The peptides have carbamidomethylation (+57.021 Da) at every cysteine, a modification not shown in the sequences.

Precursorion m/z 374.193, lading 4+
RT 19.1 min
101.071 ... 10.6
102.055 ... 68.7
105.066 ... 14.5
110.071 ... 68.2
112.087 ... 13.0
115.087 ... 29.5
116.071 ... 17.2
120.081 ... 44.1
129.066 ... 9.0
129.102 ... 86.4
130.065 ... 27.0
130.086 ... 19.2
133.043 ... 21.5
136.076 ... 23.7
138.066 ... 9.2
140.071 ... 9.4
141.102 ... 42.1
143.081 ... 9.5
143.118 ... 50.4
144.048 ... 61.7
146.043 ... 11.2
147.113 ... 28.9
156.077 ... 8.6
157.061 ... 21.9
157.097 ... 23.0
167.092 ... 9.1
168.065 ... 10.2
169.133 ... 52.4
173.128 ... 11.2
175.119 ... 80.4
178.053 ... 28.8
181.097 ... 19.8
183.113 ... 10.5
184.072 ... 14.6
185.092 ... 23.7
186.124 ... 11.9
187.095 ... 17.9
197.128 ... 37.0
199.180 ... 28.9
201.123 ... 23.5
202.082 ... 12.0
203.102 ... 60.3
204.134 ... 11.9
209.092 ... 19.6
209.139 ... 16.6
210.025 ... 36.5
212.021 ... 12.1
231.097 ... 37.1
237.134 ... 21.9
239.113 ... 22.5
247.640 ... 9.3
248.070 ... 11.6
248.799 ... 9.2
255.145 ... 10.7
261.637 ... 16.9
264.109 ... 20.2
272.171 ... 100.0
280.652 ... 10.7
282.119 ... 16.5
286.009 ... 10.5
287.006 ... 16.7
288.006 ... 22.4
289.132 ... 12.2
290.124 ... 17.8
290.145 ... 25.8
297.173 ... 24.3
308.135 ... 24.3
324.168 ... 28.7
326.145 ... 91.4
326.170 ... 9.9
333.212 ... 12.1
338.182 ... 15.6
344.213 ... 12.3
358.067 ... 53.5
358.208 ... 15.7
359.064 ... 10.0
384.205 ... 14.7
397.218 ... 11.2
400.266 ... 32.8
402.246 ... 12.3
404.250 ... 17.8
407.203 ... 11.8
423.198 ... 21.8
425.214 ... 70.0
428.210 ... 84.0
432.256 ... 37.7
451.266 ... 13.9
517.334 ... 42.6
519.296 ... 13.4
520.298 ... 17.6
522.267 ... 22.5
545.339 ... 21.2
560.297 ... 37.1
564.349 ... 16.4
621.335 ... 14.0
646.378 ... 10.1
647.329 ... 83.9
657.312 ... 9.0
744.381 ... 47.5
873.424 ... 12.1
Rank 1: STHVPVEPSCKPR
Confidence: 99%
Modified residues: only the fixed ones | Formula: C63H104N20O20S | Calculated mass: 1492.7456 Da | Matched intensity: 38% | Bond coverage: 10 of 12 | Observed mass: 1492.743 Da | Order not shown by the fragments: S1-H3
Peak assignments: 102.055 [imm E], 110.071 [imm H], 112.087 [imm R-NH3], 133.043 [imm C(cam)], 175.119 [y1+], 248.799 [y6+++], 255.145 [y2-NH3+], 261.637 [b5++], 272.171 [y2+], 280.652 [y4++], 308.135 [b3-H2O+], 324.168 [y5++], 326.145 [b3+], 326.170 [int PVE], 338.182 [int THV], 397.218 [a4+], 400.266 [y3+], 407.203 [b4-H2O+], 425.214 [b4+], 428.210 [y7-H2O++], 522.267 [b5+], 560.297 [y4+], 621.335 [b6+], 647.329 [y5+], 744.381 [y6+], 873.424 [y7+]

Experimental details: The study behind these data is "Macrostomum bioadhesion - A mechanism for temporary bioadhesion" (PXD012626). Origin (species): Macrostomum lignano. Conditions of this sample: strain: DV1; material: adhesive footprints. enzyme=trypsin. The measurements used Q Exactive as the mass spectrometer and HCD for fragmentation.